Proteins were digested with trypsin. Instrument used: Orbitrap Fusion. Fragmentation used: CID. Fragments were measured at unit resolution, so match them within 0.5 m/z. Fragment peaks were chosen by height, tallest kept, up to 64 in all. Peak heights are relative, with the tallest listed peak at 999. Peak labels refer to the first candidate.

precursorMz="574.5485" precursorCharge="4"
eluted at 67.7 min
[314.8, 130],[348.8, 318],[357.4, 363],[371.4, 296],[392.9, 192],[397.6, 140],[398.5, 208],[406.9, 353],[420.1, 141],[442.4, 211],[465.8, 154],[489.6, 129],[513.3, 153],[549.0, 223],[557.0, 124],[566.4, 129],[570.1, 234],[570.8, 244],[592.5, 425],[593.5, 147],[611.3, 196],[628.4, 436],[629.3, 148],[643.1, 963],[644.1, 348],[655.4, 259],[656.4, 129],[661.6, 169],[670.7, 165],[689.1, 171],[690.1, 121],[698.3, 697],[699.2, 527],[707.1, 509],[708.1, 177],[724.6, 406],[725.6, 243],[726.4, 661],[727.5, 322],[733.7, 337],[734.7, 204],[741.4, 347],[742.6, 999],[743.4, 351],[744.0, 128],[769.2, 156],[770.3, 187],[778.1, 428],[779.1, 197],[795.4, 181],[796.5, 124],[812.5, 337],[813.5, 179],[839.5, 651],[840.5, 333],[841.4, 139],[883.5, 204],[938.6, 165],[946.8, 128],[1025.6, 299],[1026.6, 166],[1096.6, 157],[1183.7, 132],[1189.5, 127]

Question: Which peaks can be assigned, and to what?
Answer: 314.8 -> b(5)++; 371.4 -> b(6)++; 406.9 -> b(7)++; 442.4 -> b(8)++; 549.0 -> y(10)++; 557.0 -> b(10)++ or y(16)+++; 570.1 -> p-H2O++++; 592.5 -> y(11)++; 611.3 -> b(5)-NH3; 628.4 -> b(5); 629.3 -> b(5) isotope; 643.1 -> y(12)++; 655.4 -> y(5); 656.4 -> y(5) isotope; 707.1 -> y(13)++; 726.4 -> y(6); 727.5 -> y(6) isotope; 741.4 -> b(6); 742.6 -> y(14)++; 778.1 -> y(15)++; 795.4 -> b(7)-NH3; 812.5 -> b(7); 813.5 -> b(7) isotope; 839.5 -> y(7); 840.5 -> y(7) isotope; 883.5 -> b(8); 938.6 -> y(8); 1025.6 -> y(9); 1026.6 -> y(9) isotope; 1096.6 -> y(10); 1183.7 -> y(11)

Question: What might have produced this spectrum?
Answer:
- QFHSQIAAQTSASVLAEELHK (99%)

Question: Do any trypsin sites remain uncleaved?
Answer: No missed sites.